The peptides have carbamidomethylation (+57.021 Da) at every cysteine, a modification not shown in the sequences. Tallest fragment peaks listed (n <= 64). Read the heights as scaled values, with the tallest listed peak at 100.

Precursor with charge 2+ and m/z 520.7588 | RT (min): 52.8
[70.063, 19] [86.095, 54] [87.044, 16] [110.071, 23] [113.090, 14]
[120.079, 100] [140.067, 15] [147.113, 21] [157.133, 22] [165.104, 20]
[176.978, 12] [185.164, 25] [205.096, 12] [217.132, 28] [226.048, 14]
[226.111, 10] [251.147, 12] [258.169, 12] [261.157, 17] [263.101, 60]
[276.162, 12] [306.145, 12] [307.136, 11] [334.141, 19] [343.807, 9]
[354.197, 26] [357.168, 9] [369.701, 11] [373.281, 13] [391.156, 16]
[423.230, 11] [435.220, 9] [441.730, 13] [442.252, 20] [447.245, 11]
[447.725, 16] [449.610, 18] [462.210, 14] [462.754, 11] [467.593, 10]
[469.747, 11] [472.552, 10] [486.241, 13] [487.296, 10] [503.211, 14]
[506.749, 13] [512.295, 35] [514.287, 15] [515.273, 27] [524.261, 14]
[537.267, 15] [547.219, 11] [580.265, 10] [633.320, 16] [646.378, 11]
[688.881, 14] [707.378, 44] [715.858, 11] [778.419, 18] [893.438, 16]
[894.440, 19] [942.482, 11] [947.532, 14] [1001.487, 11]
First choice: FN(+0.98)AGLNFTR, 0.98
Formula: C47H69N13O14
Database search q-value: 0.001
Neutral mass: 1039.503 Da
Order not shown by the fragments: T8-R9
Assignments:
- y2, 276.162
- y3, 423.230
- y4, 537.267
- y6, 707.378
- y6++, 354.197
- y7, 778.419
- y8, 893.438
- b2, 263.101
- b3, 334.141
- b4, 391.156
- y5-NH3, 633.320
- b5-H2O, 486.241
- a3, 306.145
- imm L/I, 86.095
- imm F, 120.079

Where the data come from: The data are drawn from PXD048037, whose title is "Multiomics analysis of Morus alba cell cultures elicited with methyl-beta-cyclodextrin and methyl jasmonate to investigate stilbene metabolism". Species of origin: Morus alba. The sample: material: suspension culture cells; extract: total protein, phenol extraction, tryptic digest. The proteins had been digested by trypsin. How were the spectra acquired? On 6550 iFunnel Q-TOF LC/MS, using CID.